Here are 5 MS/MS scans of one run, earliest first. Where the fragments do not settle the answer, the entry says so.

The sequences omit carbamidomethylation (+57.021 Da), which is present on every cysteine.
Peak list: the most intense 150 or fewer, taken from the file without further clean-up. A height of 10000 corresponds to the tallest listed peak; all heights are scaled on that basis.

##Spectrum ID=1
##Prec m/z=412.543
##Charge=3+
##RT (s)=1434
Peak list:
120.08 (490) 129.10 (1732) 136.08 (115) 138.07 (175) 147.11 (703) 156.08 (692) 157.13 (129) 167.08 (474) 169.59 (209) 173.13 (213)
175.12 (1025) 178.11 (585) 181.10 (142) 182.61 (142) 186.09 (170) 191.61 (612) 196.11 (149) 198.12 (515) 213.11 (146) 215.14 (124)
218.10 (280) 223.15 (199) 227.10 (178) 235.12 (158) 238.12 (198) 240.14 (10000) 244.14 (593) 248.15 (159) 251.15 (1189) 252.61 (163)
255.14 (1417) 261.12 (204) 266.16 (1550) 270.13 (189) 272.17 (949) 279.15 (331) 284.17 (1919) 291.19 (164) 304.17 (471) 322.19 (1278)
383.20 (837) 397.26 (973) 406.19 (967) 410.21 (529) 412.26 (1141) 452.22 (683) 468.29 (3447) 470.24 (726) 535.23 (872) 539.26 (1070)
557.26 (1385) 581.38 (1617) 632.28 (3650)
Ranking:
1) S[+79.9663]KGQSSLALHK [very likely]
2) SKGQS[+79.9663]SLALHK [long shot]
Modified residues: phosphorylation on S1
Chemical formula: C49H87N16O19P
Bonds covered: 5 of 10
Organism: Homo sapiens
Assignments, taking the likeliest candidate:
y1-18 129.10
y1 147.11
b2-98 198.12
b3-98 255.14
y2-18 266.16
y2 284.17
y5^2 291.19
internal ALH 322.19
b4-98 383.20
y3 397.26
y4 468.29
b5-98 470.24
b6-98 557.26
y5 581.38

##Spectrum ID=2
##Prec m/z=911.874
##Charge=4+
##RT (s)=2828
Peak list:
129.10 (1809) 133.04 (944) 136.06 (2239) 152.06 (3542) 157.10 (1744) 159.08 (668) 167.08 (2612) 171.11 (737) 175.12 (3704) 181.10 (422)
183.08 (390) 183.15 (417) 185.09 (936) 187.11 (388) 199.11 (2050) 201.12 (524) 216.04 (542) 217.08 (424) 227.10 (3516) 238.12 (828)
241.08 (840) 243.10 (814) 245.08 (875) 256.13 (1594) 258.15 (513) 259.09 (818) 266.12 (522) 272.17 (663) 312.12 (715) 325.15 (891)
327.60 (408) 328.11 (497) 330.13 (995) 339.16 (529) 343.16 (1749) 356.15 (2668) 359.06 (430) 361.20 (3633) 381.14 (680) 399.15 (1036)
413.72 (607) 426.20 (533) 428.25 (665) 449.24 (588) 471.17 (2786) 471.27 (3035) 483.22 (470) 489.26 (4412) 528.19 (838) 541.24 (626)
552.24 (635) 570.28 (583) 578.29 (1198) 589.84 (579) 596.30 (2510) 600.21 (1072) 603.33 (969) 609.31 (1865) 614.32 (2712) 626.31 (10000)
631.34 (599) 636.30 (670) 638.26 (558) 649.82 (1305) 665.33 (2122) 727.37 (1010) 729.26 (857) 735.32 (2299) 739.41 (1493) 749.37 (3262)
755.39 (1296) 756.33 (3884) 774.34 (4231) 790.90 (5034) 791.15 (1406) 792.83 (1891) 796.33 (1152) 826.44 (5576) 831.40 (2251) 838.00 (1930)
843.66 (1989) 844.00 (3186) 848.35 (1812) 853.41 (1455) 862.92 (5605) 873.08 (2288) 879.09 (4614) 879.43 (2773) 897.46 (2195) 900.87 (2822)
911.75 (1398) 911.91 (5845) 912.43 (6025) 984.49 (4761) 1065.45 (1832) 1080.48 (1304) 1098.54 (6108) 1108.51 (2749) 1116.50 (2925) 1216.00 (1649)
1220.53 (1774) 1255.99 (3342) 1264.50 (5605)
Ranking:
1) TGPTSGLCPSASPEEDEESEDY[+79.9663]QNSASIHQWR [very likely]
2) TGPTSGLCPSASPEEDEES[+79.9663]EDYQNSASIHQWR [long shot]
Modified residues: phosphorylation on Y22
Chemical formula: C147H219N42O63PS
Bonds covered: 17 of 31
Organism: Homo sapiens
Assignments, taking the likeliest candidate:
imm. C(cam) 133.04
internal PS-28 157.10
b2 159.08
internal PS-18 167.08
internal GL 171.11
y1 175.12
internal PT-18 181.10
internal PS 185.09
internal PT 199.11
internal SI 201.12
imm. Y(ph) 216.04
internal ES 217.08
internal PE 227.10
b3-18 238.12
internal EE-18 241.08
internal ED 245.08
b3 256.13
internal SGL 258.15
internal EE 259.09
internal HQ 266.12
b4-18 339.16
internal GPTS 343.16
internal PEE 356.15
internal DY[+79.9663] 359.06
y2 361.20
y6^2 413.72
b5-18 426.20
y7^2 449.24
internal PEED 471.17
b6-18 483.22
y3 489.26
b7-18 596.30
internal PEEDE 600.21
b7 614.32
y4 626.31
internal PEEDEE 729.26
y11^2 735.32
y5 739.41
b8-18 756.33
b8 774.34
y12^2 792.83
y6 826.44
y20^3 843.66
y20^3 13C 844.00
y13-18^2 848.35
y7 897.46
y14^2 900.87
y8 984.49
y9 1098.54
b12 1116.50
y20-18^2 1255.99

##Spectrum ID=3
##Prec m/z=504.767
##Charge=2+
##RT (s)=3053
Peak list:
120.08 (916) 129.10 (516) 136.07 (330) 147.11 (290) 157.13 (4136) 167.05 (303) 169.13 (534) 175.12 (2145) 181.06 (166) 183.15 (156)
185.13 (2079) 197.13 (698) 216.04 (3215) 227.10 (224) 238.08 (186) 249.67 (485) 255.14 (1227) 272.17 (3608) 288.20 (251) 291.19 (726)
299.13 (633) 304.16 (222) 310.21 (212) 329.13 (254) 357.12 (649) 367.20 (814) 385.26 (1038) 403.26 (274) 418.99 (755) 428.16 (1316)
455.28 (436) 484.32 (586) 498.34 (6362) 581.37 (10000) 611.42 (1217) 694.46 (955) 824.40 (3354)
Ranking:
1) ALY[+79.9663]PVIPR [near certain]
Modified residues: phosphorylation on Y3
Chemical formula: C45H74N11O13P
Bonds covered: 6 of 7
Organism: Homo sapiens
Assignments:
a2 157.13
internal PV-28 169.13
y1 175.12
b2 185.13
internal PV 197.13
imm. Y(ph) 216.04
y2-17 255.14
y2 272.17
y5^2 291.19
internal PVI 310.21
internal LY[+79.9663]-28 329.13
internal LY[+79.9663] 357.12
y3 385.26
b3 428.16
y4 484.32
y5 581.37
y6 824.40

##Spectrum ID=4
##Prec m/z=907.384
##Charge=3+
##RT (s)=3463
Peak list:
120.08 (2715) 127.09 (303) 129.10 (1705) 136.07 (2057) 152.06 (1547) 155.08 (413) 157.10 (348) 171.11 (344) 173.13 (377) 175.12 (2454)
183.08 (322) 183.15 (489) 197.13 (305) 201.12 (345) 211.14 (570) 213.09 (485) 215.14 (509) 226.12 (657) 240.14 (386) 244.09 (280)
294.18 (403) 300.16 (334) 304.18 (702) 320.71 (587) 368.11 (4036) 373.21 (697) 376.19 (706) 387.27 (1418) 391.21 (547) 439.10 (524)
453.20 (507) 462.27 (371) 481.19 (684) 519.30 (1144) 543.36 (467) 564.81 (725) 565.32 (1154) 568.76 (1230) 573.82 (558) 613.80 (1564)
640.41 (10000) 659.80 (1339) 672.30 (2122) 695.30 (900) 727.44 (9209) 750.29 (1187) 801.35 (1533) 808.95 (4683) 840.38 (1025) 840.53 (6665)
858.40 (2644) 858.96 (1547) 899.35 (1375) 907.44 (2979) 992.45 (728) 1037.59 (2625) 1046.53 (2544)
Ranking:
1) FRSPS[+79.9663]DEGPGS[+79.9663]MGDDGQLSPGVLVR [toss-up]
2) FRS[+79.9663]PSDEGPGS[+79.9663]MGDDGQLSPGVLVR [long shot]
Organism: Homo sapiens
Assignments, taking the likeliest candidate:
imm. F 120.08
internal GP-28 127.09
internal GV-28 129.10
internal GP 155.08
internal GV 157.10
internal LS-28 173.13
y1 175.12
internal LS 201.12
b2 304.18
y6^2 320.71
y3 387.27
b3 391.21
y5 543.36
y6 640.41
b6-98 672.30
y7 727.44
b7-98 801.35
y8 840.53

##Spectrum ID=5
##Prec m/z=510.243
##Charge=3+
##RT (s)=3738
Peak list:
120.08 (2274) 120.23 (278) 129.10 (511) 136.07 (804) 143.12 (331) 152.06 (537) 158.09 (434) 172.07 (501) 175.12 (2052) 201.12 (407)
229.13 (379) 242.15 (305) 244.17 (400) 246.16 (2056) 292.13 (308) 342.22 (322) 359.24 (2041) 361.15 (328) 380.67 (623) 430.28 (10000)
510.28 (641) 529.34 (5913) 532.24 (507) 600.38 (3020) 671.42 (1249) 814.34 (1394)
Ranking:
1) NGGSLS[+79.9663]FDAAVALAR [toss-up]
2) NGGS[+79.9663]LSFDAAVALAR [toss-up]
Organism: Homo sapiens
Assignments, taking the likeliest candidate:
imm. F 120.08
y1-17 158.09
b2 172.07
y1 175.12
internal SL 201.12
y2-17 229.13
internal AAV 242.15
y2 246.16
y3-17 342.22
y3 359.24
y4 430.28
y5 529.34
y6 600.38
y7 671.42

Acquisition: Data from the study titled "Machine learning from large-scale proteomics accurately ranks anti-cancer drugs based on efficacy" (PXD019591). The biological source of the sample is Homo sapiens. Conditions of this sample: material: cancer cell line. Protein cleavage by trypsin. Acquisition was done on Q Exactive Plus.